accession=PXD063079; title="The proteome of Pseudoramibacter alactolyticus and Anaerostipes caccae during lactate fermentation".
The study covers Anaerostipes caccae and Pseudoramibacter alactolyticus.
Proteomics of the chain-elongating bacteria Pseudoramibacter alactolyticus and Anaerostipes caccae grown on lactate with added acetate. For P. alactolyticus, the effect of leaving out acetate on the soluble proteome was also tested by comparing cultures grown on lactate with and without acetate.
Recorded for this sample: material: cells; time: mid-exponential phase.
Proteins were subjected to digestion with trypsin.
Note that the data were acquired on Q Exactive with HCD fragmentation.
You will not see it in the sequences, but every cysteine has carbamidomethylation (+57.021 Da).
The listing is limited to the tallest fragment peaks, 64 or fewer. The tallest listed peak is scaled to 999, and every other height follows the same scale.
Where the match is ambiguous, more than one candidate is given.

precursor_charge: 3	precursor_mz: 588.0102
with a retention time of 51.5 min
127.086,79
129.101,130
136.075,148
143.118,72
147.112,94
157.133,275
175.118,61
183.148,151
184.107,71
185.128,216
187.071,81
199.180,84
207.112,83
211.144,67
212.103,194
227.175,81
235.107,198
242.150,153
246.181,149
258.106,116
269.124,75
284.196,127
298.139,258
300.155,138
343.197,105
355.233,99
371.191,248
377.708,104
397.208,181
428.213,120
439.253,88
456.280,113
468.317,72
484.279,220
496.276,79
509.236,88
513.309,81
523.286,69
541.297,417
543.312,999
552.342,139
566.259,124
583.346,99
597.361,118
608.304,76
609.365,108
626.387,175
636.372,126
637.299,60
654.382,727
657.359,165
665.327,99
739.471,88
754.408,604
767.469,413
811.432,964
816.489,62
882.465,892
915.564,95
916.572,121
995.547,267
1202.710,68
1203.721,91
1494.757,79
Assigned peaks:
147.112	y1 +K
246.181	y2 +V
543.312	y5 +PAE
657.359	y6 +N
754.408	y7 +P
377.708	y7++
811.432	y8 +G
882.465	y9 +A
995.547	y10 +L
185.128	b2 +LA
242.150	b3 +G
371.191	b4 +E
484.279	b5 +I
597.361	b6 +I
654.382	b7 +G
767.469	b8 +I
129.101	y1-H2O
397.208	y8-H2O++
636.372	b7-H2O
157.133	a2
343.197	a4
456.280	a5
626.387	a7
739.471	a8
184.107	int PN-CO
187.071	int GE
199.180	int II-CO
212.103	int PN
227.175	int II
258.106	int AGE
269.124	int GPN
284.196	int IIG
298.139	int PAE
300.155	int GEI
355.233	int GILA
509.236	int PNPAE
608.304	int PNPAEV
Call: LAGEIIGILAGPNPAEVK
Conf.: very strong, 99%
Lower-ranked matches: none close
PTMs: none
Elemental formula: C80H136N20O24
Monoisotopic mass: 1761.0036 Da
Share of listed intensity explained: 75%
Backbone bonds with an ion: 14 of 17
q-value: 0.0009
Observed mass: 1761.009 Da
Stretches of unproven order: L1-A2, P14-E16